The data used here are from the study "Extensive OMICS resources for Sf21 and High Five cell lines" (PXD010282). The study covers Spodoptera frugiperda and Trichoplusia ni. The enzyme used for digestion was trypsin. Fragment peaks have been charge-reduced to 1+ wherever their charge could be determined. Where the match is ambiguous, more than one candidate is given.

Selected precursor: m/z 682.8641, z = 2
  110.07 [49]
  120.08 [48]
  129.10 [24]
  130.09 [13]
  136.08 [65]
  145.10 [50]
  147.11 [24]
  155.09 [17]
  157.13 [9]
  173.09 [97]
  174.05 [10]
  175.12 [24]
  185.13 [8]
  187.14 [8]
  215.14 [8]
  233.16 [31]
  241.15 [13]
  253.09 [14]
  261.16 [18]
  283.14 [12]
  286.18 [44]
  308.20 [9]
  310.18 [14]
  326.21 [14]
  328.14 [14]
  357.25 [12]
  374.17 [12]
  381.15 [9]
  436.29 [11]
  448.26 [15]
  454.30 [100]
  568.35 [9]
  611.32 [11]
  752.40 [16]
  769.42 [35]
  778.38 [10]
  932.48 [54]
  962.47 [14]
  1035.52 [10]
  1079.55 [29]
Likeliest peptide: TALFYSNNPPLK
Posterior probability: 0.99
Modifications: none | Molecular formula: C64H97N15O18 | Monoisotopic mass: 1363.7136 Da | Precursor mass error: +0.0 ppm | Explained intensity: 70% | Bond coverage: 8 of 11 | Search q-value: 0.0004 | Neutral mass: 1363.714 Da | Termini: one end was not made by the enzyme
Annotated peaks: {"120.08": "Imm-F", "129.10": "y1-H2O", "130.09": "y1-NH3", "136.08": "Imm-Y", "145.10": "a2", "147.11": "y1", "157.13": "int(AL-CO)", "173.09": "b2", "185.13": "int(AL)", "233.16": "int(LF-CO)", "261.16": "int(LF)", "286.18": "b3", "308.20": "int(PPL)", "357.25": "y3", "436.29": "y4-H2O", "454.30": "y4", "568.35": "y5", "769.42": "y7", "932.48": "y8", "1079.55": "y9"}